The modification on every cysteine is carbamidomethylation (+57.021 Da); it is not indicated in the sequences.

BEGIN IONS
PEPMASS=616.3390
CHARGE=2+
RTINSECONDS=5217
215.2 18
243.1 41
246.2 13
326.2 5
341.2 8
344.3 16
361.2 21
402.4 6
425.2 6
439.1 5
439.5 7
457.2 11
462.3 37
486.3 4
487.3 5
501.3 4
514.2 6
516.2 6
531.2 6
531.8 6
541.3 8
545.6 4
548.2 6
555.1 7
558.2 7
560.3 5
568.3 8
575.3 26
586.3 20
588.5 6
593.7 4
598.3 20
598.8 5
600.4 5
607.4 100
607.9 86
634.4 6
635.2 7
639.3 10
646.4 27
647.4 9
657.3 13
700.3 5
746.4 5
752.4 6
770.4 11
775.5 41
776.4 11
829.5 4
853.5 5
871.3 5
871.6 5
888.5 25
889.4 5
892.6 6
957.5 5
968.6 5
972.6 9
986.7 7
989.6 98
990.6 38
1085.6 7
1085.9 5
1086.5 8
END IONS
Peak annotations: y(2) +VK at 246.2 | y(3) +D at 361.2 | y(4) +T at 462.3 | y(5) +L at 575.3 | y(6) +A at 646.4 | y(7) +E at 775.5 | y(8) +L at 888.5 | y(9) +T at 989.6 | b(2) +LE at 243.1 | b(3) +T at 344.3 | b(4) +L at 457.2 | b(5) +E at 586.3 | b(6) +A at 657.3 | b(7) +L at 770.4 | b(9) +TD at 986.7 | b(10) +V at 1085.6 | y(9)-NH3 at 972.6 | b(3)-H2O at 326.2 | b(5)-H2O at 568.3 | b(6)-H2O at 639.3 | b(7)-H2O at 752.4 | b(8)-H2O at 853.5 | b(9)-H2O at 968.6 | a(2) at 215.2 | p-H2O²⁺ at 607.4 | y(6) M+1 at 647.4 | y(7) M+1 at 776.4 | y(8) M+1 at 889.4 | y(9) M+1 at 990.6
Top hit: LETLEALTDVK
How sure: 99%
Modified residues: none
Theoretical neutral mass: 1230.6707 Da
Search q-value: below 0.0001
From protein: Uncharacterized protein (AB1Y20_021401, A0AB34JLX4)
Position in protein: 136-146
Protein's organism: Prymnesium parvum
Order not shown by the fragments: L1-E2

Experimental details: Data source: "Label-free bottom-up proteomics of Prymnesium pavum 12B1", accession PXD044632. In terms of species, the sample is from Prymnesium parvum. Sample conditions: strain: 12B1; material: lyophilized cell pellet; extract: tryptic peptides (urea/SDS lysate). The protein sample was treated with trypsin for digestion. Fragmentation was carried out by CID, with Orbitrap Fusion as the instrument. Low-resolution MS/MS; allow 0.5 m/z on fragment masses.